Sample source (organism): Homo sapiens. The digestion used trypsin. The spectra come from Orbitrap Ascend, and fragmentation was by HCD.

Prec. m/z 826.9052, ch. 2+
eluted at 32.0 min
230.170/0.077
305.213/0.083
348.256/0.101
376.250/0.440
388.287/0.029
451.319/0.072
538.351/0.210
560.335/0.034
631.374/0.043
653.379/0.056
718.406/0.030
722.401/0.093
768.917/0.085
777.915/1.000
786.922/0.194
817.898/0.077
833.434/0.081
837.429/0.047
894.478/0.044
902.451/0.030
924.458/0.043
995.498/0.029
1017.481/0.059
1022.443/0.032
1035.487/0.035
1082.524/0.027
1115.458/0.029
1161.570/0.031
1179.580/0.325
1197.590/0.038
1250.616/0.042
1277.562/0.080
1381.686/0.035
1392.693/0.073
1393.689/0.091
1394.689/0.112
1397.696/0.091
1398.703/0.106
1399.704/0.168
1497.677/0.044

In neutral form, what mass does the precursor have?
1651.796 Da, which is the difference m/z − 1.00728 multiplied by 2.

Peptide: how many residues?
Its length is 10 residues.

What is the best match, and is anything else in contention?
* [TMTpro]-APSASDS[Phospho]DSK[TMTpro], 99%

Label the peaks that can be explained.
- y1, 451.319
- y2, 538.351
- y3, 653.379
- y6, 1022.443
- y9, 1277.562
- b1, 376.250
- b3, 560.335
- b4, 631.374
- b5, 718.406
- b6, 833.434
- b8, 1115.458
- y4-H3PO4, 722.401
- y5-H3PO4, 837.429
- y6-H3PO4, 924.458
- y7-H3PO4, 995.498
- y8-H3PO4, 1082.524
- y9-H3PO4, 1179.580
- b7-H3PO4, 902.451
- b8-H3PO4, 1017.481
- a1, 348.256
- prec-H3PO4 2+, 777.915
- prec-H2O 2+, 817.898
- intact tag, 305.213

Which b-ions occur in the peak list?
b1, b3, b4, b5, b6 and b8.

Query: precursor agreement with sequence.
Error +0.4 ppm vs. calculated m/z 826.9048.